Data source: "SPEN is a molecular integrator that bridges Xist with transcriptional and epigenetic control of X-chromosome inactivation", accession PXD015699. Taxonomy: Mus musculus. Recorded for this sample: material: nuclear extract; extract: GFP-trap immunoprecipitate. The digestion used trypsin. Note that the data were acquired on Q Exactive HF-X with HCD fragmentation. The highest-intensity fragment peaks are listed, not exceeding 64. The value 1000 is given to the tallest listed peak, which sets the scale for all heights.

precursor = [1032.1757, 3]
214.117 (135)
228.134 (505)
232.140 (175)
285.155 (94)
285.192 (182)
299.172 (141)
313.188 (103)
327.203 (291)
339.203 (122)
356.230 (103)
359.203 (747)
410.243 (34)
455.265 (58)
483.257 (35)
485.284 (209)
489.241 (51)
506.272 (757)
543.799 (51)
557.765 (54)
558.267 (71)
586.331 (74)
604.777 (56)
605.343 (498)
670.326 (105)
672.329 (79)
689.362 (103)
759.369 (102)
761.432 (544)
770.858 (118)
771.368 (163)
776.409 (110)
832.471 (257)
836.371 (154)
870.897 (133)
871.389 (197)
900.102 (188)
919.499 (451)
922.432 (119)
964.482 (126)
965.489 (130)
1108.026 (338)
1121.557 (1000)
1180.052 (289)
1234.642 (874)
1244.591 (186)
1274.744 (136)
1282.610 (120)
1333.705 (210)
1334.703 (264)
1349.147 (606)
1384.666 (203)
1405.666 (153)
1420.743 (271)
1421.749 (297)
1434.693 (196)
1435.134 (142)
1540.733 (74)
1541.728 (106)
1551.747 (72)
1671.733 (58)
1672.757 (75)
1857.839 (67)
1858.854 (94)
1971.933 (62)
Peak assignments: y24++ at 1349.147; b2 at 228.134; y19++ at 1108.026; b3 at 327.203; y21++ at 1180.052; y25++ at 1384.666; y2 at 232.140; y8 M+1 at 965.489; y8 at 964.482
Peptide call: VQVAPLQGSPPLSHDDRGFEVIEEFDGR
Assignment confidence: 90%
Other candidates: none found
Mods: none | Formula: C136H208N38O45 | Error: -3.3 ppm | Bonds covered: 7 of 27 | Source protein: Tight junction protein 2 (Tjp2, Q9Z0U1) | Residues: 99-126 | Species: Mus musculus | Precursor neutral mass: 3093.505 Da | Residues whose order the peaks leave open: V1-Q2, P5-Q7, G8-S9, P10-E20, V21-D26, G27-R28